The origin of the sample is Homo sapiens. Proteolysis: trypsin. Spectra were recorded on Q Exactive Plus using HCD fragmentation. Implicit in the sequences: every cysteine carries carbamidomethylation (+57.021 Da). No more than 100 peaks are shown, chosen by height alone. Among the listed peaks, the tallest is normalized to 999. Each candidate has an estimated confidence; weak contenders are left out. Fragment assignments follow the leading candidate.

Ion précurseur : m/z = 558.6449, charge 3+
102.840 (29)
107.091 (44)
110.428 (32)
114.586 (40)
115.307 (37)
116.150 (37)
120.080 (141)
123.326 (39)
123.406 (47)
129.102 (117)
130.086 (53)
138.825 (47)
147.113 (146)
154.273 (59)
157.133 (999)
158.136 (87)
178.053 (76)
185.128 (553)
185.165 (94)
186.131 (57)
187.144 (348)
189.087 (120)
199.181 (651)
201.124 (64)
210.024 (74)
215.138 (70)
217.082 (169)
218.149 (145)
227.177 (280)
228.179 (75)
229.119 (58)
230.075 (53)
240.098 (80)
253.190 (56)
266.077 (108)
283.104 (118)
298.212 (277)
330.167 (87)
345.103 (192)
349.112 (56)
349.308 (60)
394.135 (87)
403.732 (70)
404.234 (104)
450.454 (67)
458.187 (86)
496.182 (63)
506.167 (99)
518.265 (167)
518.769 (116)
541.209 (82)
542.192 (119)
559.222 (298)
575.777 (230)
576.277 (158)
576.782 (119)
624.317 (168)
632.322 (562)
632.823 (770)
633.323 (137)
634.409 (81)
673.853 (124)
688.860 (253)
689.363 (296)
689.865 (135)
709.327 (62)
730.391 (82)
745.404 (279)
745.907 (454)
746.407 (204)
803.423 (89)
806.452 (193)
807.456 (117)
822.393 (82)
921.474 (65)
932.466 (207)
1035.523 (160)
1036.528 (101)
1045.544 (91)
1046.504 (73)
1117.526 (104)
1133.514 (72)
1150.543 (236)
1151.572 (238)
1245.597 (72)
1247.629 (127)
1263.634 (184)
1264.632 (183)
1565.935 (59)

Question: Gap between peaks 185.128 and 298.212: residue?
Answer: They sit 113.084 apart, and that matches leucine or isoleucine (L/I) (residue mass 113.084).

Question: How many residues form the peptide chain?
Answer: It contains 15 residues.

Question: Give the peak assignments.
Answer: 147.113 (y_1 +K); 218.149 (y_2 +A); 634.409 (y_5 +RLF); 806.452 (y_7 +GD); 403.732 (y_7 2+); 921.474 (y_8 +D); 1035.523 (y_9 +N); 518.265 (y_9 2+); 1150.543 (y_10 +D); 575.777 (y_10 2+); 1263.634 (y_11 +L); 632.322 (y_11 2+); 688.860 (y_12 2+ +I); 745.404 (y_13 2+ +L); 185.128 (b_2 +AI); 298.212 (b_3 +L); 129.102 (y_1-H2O); 130.086 (y_1-NH3); 201.124 (y_2-NH3); 1133.514 (y_10-NH3); 157.133 (a_2); 199.181 (internal IL-CO); 227.177 (internal IL); 229.119 (internal LD); 230.075 (internal DN); 345.103 (internal DND); 458.187 (internal LDND); 120.080 (Imm-F); 158.136 (a_2 isotope); 186.131 (b_2 isotope); 228.179 (internal IL isotope); 518.769 (y_9 2+ isotope); 576.277 (y_10 2+ isotope); 576.782 (y_10 2+ 2nd isotope); 632.823 (y_11 2+ isotope); 633.323 (y_11 2+ 2nd isotope); 689.363 (y_12 2+ isotope); 689.865 (y_12 2+ 2nd isotope); 745.907 (y_13 2+ isotope); 746.407 (y_13 2+ 2nd isotope); 807.456 (y_7 isotope); 1036.528 (y_9 isotope); 1264.632 (y_11 isotope)

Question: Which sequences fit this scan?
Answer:
- AILILDNDGDRLFAK, 0.99

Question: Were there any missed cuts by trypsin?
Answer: 1 in total, after R11.

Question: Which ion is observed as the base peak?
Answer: The signal at m/z 157.133 corresponds to a_2, namely the first 2 residues (AI), charge 1+, minus CO.

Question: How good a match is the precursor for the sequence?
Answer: -1.2 ppm, based on a calculated m/z of 558.6455.